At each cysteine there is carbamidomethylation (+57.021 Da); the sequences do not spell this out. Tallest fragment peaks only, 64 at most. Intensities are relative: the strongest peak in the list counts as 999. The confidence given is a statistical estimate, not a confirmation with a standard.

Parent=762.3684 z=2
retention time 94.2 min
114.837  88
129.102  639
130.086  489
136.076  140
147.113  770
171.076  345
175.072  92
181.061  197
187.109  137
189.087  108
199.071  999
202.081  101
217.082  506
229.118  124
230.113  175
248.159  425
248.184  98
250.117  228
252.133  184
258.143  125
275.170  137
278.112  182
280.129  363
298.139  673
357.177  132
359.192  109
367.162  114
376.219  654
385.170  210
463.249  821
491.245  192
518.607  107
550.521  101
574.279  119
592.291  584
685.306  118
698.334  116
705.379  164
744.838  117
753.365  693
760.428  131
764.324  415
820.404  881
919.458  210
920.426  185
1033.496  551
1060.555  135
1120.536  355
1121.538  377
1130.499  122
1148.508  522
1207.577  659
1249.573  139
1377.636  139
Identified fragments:
y1 +K	147.113
y2 +Q	275.170
y3 +T	376.219
y4 +D	491.245
y7 +GVI	760.428
b6	764.324
b8 +GV	920.426
b9 +I	1033.496
b10 +D	1148.508
b11 +T	1249.573
b12 +Q	1377.636
y1-H2O	129.102
y1-NH3	130.086
y2-NH3	258.143
y3-NH3	359.192
b10-H2O	1130.499
a10	1120.536
precursor-H2O²⁺	753.365
a10 isotope	1121.538
Top candidate: ETFRDDGVIDTQK - 0.95
Elemental formula: C64H102N18O25; Calculated mass: 1522.7264 Da; Bond coverage: 6 of 12; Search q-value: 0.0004; Order not fixed by the main ion series: E1-D6, G7-V8

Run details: Sample from Trichoplax sp. H2. Protease for the digest: trypsin. Fragmentation was carried out by HCD, with Q Exactive as the instrument.